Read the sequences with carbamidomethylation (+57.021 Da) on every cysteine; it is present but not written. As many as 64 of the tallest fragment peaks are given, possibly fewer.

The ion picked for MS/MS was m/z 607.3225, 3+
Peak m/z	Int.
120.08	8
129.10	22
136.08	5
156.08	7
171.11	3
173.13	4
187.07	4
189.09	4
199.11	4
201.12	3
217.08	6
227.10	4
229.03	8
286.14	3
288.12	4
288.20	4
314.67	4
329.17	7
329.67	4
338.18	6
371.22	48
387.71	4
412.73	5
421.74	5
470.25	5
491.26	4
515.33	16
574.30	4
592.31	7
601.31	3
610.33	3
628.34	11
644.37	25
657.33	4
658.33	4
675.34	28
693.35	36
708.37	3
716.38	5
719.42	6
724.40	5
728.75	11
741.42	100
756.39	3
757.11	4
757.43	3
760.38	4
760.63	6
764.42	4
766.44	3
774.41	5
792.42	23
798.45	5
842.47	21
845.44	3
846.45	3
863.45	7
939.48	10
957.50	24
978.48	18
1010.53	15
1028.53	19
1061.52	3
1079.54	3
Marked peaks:
288.20 → y(2)
515.33 → y(4)
644.37 → y(5)
741.42 → y(6)
371.22 → y(6)++
842.47 → y(7)
421.74 → y(7)++
957.50 → y(8)
1028.53 → y(9)
491.26 → b(4)
592.31 → b(5)
693.35 → b(6)
792.42 → b(7)
863.45 → b(8)
978.48 → b(9)
1079.54 → b(10)
724.40 → y(6)-NH3
412.73 → y(7)-H2O++
939.48 → y(8)-H2O
470.25 → y(8)-H2O++
1010.53 → y(9)-H2O
120.08 → b(2)-H2O++
574.30 → b(5)-H2O
675.34 → b(6)-H2O
338.18 → b(6)-H2O++
774.41 → b(7)-H2O
387.71 → b(7)-H2O++
845.44 → b(8)-H2O
1061.52 → b(10)-H2O
764.42 → a(7)
601.31 → precursor-H2O+++
171.11 → VA internal
173.13 → TV-CO internal
187.07 → AD internal
189.09 → DT-CO internal
199.11 → TP internal
201.12 → TV internal
217.08 → DT internal
227.10 → PE internal
286.14 → VAD internal
288.12 → ADT internal
610.33 → PENLR internal
846.45 → b(8)-H2O 13C
Top candidate: KQSFTTVADTPENLRL, probability 99%
Modifications: none | Elemental formula: C79H130N22O27 | Monoisotopic mass: 1818.9476 Da | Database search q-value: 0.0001 | Taxon: Homo sapiens | Neutral mass: 1818.946 Da

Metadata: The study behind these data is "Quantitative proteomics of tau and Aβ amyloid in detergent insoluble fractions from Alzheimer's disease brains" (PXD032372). Sample organism: Homo sapiens. Sample conditions: material: frontal cortex; clinical group: Alzheimer's disease. Digest: Lys-N. MS/MS on Orbitrap Eclipse, fragmentation by HCD.